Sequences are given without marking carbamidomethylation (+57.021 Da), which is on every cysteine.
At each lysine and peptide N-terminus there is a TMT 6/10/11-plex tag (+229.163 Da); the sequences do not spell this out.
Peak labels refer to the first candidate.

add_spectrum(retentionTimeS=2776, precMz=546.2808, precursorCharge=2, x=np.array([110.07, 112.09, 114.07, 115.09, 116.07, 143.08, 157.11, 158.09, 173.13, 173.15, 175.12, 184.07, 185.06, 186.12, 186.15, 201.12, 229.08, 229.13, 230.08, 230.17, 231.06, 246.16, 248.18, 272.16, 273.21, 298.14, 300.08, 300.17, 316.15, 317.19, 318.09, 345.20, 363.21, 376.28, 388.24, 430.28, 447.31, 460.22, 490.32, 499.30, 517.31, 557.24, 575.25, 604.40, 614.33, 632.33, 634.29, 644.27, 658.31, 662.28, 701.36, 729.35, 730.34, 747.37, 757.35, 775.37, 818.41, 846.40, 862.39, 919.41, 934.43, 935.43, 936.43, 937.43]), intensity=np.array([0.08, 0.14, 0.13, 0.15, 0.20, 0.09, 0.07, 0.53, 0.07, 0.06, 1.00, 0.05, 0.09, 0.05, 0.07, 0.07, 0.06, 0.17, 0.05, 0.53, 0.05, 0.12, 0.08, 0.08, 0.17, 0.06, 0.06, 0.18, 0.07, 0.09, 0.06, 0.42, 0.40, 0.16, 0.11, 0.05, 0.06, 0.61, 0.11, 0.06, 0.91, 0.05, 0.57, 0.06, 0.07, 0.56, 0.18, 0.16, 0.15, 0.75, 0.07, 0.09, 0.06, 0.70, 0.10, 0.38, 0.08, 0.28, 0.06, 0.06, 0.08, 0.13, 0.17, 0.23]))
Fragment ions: y1 +R at 175.12; y2 +A at 246.16; y3 +A at 317.19; y4 +L at 430.28; y5 +S at 517.31; y6 +D at 632.33; y7 +N[+0.9840] at 747.37; b1 +D at 345.20; b2 +N[+0.9840] at 460.22; b3 +D at 575.25; b4 +S at 662.28; b5 +L at 775.37; b6 +A at 846.40; y1-H2O at 157.11; y1-NH3 at 158.09; y2-NH3 at 229.13; y3-NH3 at 300.17; y5-H2O at 499.30; y6-H2O at 614.33; y7-H2O at 729.35; y7-NH3 at 730.34; b3-H2O at 557.24; b4-H2O at 644.27; b5-H2O at 757.35; a4 at 634.29; a6 at 818.41; internal-AA-CO at 115.09; internal-AA at 143.08; internal-SL-CO at 173.13; internal-SL at 201.12; internal-N[+0.9840]D at 231.06; internal-SLA at 272.16; internal-DSL-H2O at 298.14; internal-N[+0.9840]DS-H2O at 300.08; internal-DSL at 316.15; internal-N[+0.9840]DS at 318.09; imm(R-NH3) at 112.09; tag ion at 230.17
Possible identities:
1. DN[+0.9840]DSLAAR | high, 99%
Modifications: deamidation on N2; Molecular formula: C41[13C]4H75N12[15N]O18; Theoretical neutral mass: 1090.5458 Da; Share of listed intensity explained: 77%; Bond coverage: 7 of 7; Protein: Delta-1-pyrroline-5-carboxylate synthase (ALDH18A1, P54886); Location: 245-252; Observed mass: 1090.547 Da

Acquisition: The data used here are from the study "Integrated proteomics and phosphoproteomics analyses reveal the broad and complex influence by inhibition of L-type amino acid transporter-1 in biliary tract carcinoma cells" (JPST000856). Sample: Homo sapiens. Sample details: strain: KKU-055; material: biliary tract cancer cells; extract: whole proteome. Digested with trypsin. Spectra were acquired on Q Exactive.